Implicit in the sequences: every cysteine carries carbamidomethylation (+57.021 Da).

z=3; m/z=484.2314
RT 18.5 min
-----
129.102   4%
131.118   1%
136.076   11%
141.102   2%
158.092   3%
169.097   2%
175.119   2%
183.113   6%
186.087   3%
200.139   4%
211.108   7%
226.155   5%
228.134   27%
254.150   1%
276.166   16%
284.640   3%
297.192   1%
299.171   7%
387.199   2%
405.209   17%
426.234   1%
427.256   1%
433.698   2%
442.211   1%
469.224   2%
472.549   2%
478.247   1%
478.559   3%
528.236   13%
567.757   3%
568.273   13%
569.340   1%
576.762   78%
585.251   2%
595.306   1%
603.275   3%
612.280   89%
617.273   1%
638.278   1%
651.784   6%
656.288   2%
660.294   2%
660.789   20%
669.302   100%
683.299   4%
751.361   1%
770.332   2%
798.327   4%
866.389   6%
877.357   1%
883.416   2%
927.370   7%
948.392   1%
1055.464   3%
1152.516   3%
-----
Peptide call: INAPKEDDYETR
Chance of being right: 0.99
PTMs: none; Monoisotopic mass: 1449.6736 Da; Intensity explained: 93%; Bond coverage: 11 of 11; Neutral mass: 1449.672 Da
Interpreted peaks:
136.076  immonium Y
141.102  internal AP-28
158.092  y1-17
169.097  internal AP
175.119  y1
186.087  internal NA
200.139  a2
211.108  b2-17
226.155  internal PK
228.134  b2
254.150  b5-17^2
276.166  y2
284.640  y4^2
297.192  internal APK
299.171  b3
387.199  y3-18
405.209  y3
426.234  internal APKE
433.698  b8-17^2
442.211  b8^2
478.559  p-17^3
528.236  y8^2
567.757  y9-18^2
568.273  y4
576.762  y9^2
585.251  internal PKEDD
603.275  y10-18^2
612.280  y10^2
660.294  y11-18^2
660.789  y11-17^2
669.302  y11^2
683.299  y5
751.361  b7-17
798.327  y6
866.389  b8-17
883.416  b8
927.370  y7
1055.464  y8
1152.516  y9

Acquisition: Experimental condition: run type: standard. The method of fragmentation was HCD. Sample: chemically synthesised peptides.